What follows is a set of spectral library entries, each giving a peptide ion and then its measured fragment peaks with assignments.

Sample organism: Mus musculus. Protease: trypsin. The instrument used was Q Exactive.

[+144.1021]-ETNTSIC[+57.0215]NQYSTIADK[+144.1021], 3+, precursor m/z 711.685
101.071=0.043 = imm Q
110.071=0.053
132.077=0.041
133.043=0.214 = imm C(cam)
136.076=0.339 = imm Y
145.109=0.194 = cleaved tag
158.092=0.041
163.119=0.040
175.119=0.203
178.208=0.043
187.144=0.053
226.082=0.069
228.182=0.069
243.109=0.075 = int NQ
246.157=0.064 = a1
246.194=0.047
257.070=0.048
258.054=0.054
274.151=0.110 = b1
275.081=0.200 = int C[+57.0215]N
289.211=0.040
290.211=0.040
291.215=1.000 = y1
292.107=0.066
321.154=0.102
322.187=0.074
330.160=0.047
331.173=0.043
334.140=0.045
369.085=0.044
375.199=0.059 = b2
386.112=0.110
388.267=0.078
403.139=0.109 = int C[+57.0215]NQ
406.242=0.332 = y2
466.240=0.046
477.279=0.683 = y3
489.243=0.165 = b3
494.238=0.050
546.264=0.043
562.296=0.043 = a4
572.280=0.186 = b4-H2O
590.291=0.243 = b4
590.364=0.235 = y4
596.772=0.082
615.284=0.087
633.295=0.076
641.302=0.212
659.312=0.617 = b5-H2O
677.323=0.369 = b5
691.412=0.188 = y5
694.353=0.041
742.424=0.065
744.404=0.040
762.412=0.052 = a6
772.396=0.405
778.443=0.395 = y6
790.407=0.217 = b6
859.428=0.135
922.443=0.046 = a7
941.504=0.169 = y7
950.438=0.117 = b7
1064.481=0.048 = b8
1192.533=0.069 = b9
Assignment confidence: 99%

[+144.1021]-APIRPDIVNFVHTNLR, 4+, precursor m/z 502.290
110.071=0.424 = imm H
120.081=0.718 = imm F
136.076=0.161
145.108=0.117 = cleaved tag
158.092=0.049 = y1-NH3
175.119=0.211 = y1
188.150=0.089 = a1
213.087=0.051 = int PD
216.098=0.051 = int TN
216.146=0.123 = b1
239.114=0.061 = int HT
258.193=0.058
271.176=0.058 = y2-NH3
281.051=0.044
288.203=0.070 = y2
289.211=0.034
291.215=0.081
291.696=0.038 = b4^2
299.062=0.034
311.674=0.156 = y5-H2O^2
320.680=0.166 = y5^2
385.195=0.039
385.220=0.041 = y3-NH3
387.757=0.041
390.212=0.045
397.736=0.485 = b6^2
402.246=0.108 = y3
403.206=0.086
435.271=0.056
454.278=0.243 = b7^2
459.268=0.038
466.240=0.038 = int HTNL
474.279=0.042
489.815=0.050
513.278=0.058
544.322=0.039
546.837=0.096
560.336=0.048
560.834=1.000 = b9^2
579.327=0.091 = int PIRPD
587.291=0.046
620.371=0.121
622.342=0.131 = y5-H2O
623.329=0.083 = y5-NH3
634.369=0.147 = b10^2
639.362=0.090
640.354=0.795 = y5
650.363=0.056
692.410=0.050 = int PIRPDI
701.334=0.067
739.422=0.112 = y6
791.480=0.038
794.465=0.071 = b6
886.491=0.042 = y7
905.521=0.193
907.547=0.076 = b7
976.558=0.078
1000.532=0.048 = y8
1006.617=0.058 = b8
1024.594=0.068
1052.591=0.045
1120.660=0.218 = b9
1123.653=0.040
1239.735=0.049
Assignment confidence: 99%

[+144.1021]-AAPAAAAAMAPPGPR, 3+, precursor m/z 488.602
104.053=0.125 = imm M
110.071=0.387
120.081=0.098
136.076=0.160
145.108=0.589 = cleaved tag
145.114=0.129
158.092=0.115 = y1-NH3
163.119=0.116
175.119=0.556 = y1
228.052=0.087
228.182=0.106
230.198=0.110
246.157=0.103
258.193=0.188
262.153=0.205 = y5^2
287.184=0.181 = b2
291.215=0.983
299.177=0.417
308.172=0.153
329.194=0.093 = y3
334.696=0.363
357.262=0.134
361.198=0.631
366.213=0.105
373.219=0.149
375.225=0.115
388.232=0.099
400.984=0.092
402.248=0.124
409.219=0.122 = y4-NH3
420.258=0.159
422.256=0.185
426.246=0.357 = y4
439.246=0.376
444.257=0.157
455.274=0.305 = b4
456.757=1.000
463.265=0.136
470.283=0.185
471.269=0.374
480.267=0.085
492.256=0.143
506.271=0.189 = y5-NH3
523.298=0.902 = y5
526.311=0.768 = b5
533.343=0.126
535.340=0.114
548.299=0.143
584.321=0.096
594.335=0.426 = y6
597.348=0.804 = b6
604.378=0.248
605.340=0.306
615.277=0.307
668.386=0.350 = b7
698.402=0.109
719.405=0.312
725.376=0.355 = y7
733.381=0.094
739.423=0.229 = b8
768.405=0.780
796.415=0.191 = y8
832.492=0.362
867.452=0.083 = y9
Assignment confidence: 99%

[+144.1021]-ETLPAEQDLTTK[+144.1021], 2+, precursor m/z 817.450
110.071=0.177
136.076=0.084
145.109=0.661 = cleaved tag
158.092=0.173
159.092=0.094
169.097=0.150 = int PA
173.092=0.132
175.071=0.084
175.119=0.594
212.103=0.094
215.139=0.083 = int TL
228.052=0.109
228.183=0.121
229.129=0.105
230.113=0.108
232.140=0.114
246.156=0.403 = a1
254.150=0.082
260.123=0.102
271.177=0.099
274.151=0.669 = b1
291.215=1.000 = y1
298.139=0.086 = int PAE
331.173=0.194
347.204=0.106 = a2
348.236=0.081
355.124=0.095
357.190=0.290 = b2-H2O
374.216=0.091
375.200=0.650 = b2
388.268=0.082
392.263=0.577 = y2
402.247=0.161
404.299=0.188
408.207=0.087
416.261=0.433
421.253=0.097
426.199=0.135 = int PAEQ
444.257=0.343
460.288=0.385 = a3
470.273=0.121 = b3-H2O
488.282=0.299 = b3
493.311=0.488 = y3
515.332=0.099
541.225=0.244 = int PAEQD
603.277=0.083
606.395=0.562 = y4
630.360=0.131
718.304=0.083
721.425=0.101 = y5
773.425=0.253
800.431=0.110
832.458=0.113 = y6-NH3
849.482=0.120 = y6
904.367=0.154
915.488=0.086
978.526=0.100 = y7
1031.527=0.089
1049.559=0.130 = y8
1129.595=0.105 = y9-NH3
1146.613=0.671 = y9
1488.724=0.130
1489.746=0.104
1500.758=0.088
Assignment confidence: 99%